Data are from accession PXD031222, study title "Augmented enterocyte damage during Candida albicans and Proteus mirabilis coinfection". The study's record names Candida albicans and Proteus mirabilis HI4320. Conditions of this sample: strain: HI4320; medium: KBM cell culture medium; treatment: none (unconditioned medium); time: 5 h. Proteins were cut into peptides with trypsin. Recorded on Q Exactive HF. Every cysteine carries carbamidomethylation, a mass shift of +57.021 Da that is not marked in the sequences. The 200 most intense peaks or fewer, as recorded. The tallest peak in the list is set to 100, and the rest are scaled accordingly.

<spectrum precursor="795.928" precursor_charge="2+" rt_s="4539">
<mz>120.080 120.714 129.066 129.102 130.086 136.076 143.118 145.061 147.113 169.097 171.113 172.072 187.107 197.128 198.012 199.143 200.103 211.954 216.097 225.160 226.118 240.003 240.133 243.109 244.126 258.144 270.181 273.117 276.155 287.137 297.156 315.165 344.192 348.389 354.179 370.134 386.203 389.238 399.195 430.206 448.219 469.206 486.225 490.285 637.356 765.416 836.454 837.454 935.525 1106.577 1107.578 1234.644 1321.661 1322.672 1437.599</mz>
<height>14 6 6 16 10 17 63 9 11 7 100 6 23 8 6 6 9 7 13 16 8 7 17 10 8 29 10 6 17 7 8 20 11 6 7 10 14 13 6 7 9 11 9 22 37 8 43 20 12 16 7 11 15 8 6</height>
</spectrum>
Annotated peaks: 147.11 (y1+ +K), 276.16 (y2+ +E), 389.24 (y3+ +I), 490.29 (y4+ +T), 637.36 (y5+ +F), 765.42 (y6+ +Q), 836.45 (y7+ +A), 935.53 (y8+ +V), 1106.58 (y10+ +GN), 1234.64 (y12+ +GA), 1321.66 (y13+ +S), 171.11 (b2+ +VA), 270.18 (b3+ +V), 129.10 (y1-H2O+), 130.09 (y1-NH3+), 258.14 (y2-H2O+), 143.12 (a2+), 129.07 (int GA), 145.06 (int SG), 169.10 (int VS-H2O), 172.07 (int GN), 187.11 (int VS), 200.10 (int AQ), 216.10 (int SGA), 243.11 (int AGN), 273.12 (int SGAG), 315.17 (int AVSG), 448.22 (int AQFT), 120.08 (immonium F), 837.45 (y7+ 13C), 1107.58 (y10+ 13C), 1322.67 (y13+ 13C)
Match: VAVSGAGNVAQFTIEK - almost certain, 99%
Mods: none
Elemental formula: C70H115N19O23
Theoretical neutral mass: 1589.8413 Da
Matched intensity: 74%
Protein match: Glutamate dehydrogenase (gdhA, B4F018)